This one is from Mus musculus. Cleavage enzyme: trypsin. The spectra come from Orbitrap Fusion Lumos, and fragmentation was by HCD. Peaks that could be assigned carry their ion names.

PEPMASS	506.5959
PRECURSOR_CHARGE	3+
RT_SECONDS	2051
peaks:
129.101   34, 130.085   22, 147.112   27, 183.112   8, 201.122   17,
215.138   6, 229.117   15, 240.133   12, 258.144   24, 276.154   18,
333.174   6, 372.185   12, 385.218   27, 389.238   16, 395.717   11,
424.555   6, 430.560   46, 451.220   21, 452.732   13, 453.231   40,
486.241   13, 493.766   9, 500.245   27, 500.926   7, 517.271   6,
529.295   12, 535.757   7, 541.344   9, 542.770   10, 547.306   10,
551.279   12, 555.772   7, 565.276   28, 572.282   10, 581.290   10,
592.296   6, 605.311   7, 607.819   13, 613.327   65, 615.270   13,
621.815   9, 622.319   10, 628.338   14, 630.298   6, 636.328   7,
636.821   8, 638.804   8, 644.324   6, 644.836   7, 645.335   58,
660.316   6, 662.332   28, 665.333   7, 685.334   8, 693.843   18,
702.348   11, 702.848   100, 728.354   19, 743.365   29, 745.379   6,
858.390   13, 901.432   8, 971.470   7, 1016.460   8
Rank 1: no reliable match
Neutral mass: 1516.766 Da